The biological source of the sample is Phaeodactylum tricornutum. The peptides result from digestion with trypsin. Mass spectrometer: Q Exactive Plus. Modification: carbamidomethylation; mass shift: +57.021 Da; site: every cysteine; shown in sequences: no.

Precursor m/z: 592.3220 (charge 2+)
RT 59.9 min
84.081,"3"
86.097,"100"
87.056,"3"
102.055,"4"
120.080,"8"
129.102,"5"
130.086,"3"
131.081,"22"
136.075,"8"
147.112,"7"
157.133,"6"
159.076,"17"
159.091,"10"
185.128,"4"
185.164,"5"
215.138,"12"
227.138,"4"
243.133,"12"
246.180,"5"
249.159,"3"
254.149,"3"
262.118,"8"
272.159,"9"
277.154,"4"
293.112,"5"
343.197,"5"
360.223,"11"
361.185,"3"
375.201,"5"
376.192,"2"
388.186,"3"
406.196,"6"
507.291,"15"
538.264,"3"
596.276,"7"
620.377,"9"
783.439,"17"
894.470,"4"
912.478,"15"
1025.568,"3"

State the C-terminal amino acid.
K, that is, lysine.

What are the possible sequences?
SAIEYLFNVK
Reliability: 99%

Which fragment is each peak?
84.081,imm. K-NH3
86.097,imm. L/I
87.056,imm. N
102.055,imm. E
120.080,imm. F
129.102,y1-H2O
130.086,y1-NH3
131.081,a2
136.075,imm. Y
147.112,y1
157.133,int. AI-CO
159.076,b2
185.128,int. AI
215.138,int. IE-CO
243.133,int. IE
246.180,y2
249.159,int. YL-CO
254.149,b3-H2O
262.118,int. FN
272.159,b3
277.154,int. YL
293.112,int. EY
343.197,y3-NH3
360.223,y3
361.185,int. FNV
375.201,int. LFN
388.186,int. IEY-H2O
406.196,int. IEY
507.291,y4
538.264,int. YLFN
620.377,y5
783.439,y6
894.470,y7-H2O
912.478,y7
1025.568,y8